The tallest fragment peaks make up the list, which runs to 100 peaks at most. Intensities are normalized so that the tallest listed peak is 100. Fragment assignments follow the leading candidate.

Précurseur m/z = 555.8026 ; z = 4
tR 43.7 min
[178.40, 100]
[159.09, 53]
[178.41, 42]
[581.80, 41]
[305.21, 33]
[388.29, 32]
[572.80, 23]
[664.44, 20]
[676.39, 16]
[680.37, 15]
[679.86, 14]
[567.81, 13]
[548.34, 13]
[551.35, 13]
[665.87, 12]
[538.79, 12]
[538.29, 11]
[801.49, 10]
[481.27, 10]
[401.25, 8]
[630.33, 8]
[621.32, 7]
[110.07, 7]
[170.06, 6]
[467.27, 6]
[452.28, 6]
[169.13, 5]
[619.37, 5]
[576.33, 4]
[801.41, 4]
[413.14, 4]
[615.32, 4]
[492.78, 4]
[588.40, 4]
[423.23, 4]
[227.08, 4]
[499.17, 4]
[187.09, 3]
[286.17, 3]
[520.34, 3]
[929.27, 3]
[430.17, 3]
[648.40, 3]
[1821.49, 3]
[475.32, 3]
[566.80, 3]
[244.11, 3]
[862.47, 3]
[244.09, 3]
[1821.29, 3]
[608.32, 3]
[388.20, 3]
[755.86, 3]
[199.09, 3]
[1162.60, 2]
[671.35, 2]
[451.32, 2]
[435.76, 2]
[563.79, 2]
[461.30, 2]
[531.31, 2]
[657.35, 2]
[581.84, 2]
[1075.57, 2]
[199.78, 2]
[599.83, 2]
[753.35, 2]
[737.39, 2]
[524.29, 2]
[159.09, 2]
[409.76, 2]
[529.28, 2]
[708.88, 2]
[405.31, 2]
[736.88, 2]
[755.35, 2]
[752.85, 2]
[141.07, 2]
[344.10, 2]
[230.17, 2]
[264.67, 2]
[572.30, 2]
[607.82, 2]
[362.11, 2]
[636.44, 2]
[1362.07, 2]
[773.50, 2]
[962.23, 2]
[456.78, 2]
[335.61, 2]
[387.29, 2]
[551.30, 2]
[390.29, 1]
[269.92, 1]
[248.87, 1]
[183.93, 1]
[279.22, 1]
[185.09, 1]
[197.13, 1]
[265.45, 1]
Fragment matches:
451.32	y1
548.34	y2
619.37	y3
676.39	y4
862.47	y5
452.28	b1
551.35	b2
664.44	b3
801.49	b4
401.25	b4(2+)
481.27	b5(2+)
1075.57	b6
538.29	b6(2+)
1162.60	b7
581.80	b7(2+)
630.33	b8(2+)
679.86	b9(2+)
801.41	b11(2+)
531.31	y2-NH3
423.23	y5-NH3(2+)
529.28	b6-H2O(2+)
572.80	b7-H2O(2+)
621.32	b8-H2O(2+)
671.35	b9-NH3(2+)
636.44	a3
773.50	a4
551.30	precursor-H2O(4+)
169.13	internal PV-CO
185.09	internal SP
197.13	internal PV
244.11	internal WG
344.10	internal C[Carbamidomethyl]NS-H2O
362.11	internal C[Carbamidomethyl]NS
499.17	internal HC[Carbamidomethyl]NS
110.07	immonium H
159.09	immonium W
305.21	intact tag
538.79	b6(2+) M+1
680.37	b9(2+) M+1
Best hit: [TMTpro]-FVIHC[Carbamidomethyl]NSPVWGAD[Dehydrated]K[TMTpro] - 0.90
Modifications: a TMTpro tag on the N-terminus, carbamidomethylation on C5, dehydration on D13 and a TMTpro tag on K14
Formula: C90[13C]14H156N22[15N]4O25S
Protein's organism: Homo sapiens
Order not shown by the fragments: none

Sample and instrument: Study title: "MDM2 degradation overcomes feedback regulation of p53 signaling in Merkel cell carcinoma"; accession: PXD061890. Sample from Homo sapiens. Digestion enzyme: trypsin. Precursors were fragmented using HCD; instrument: Orbitrap Fusion Lumos.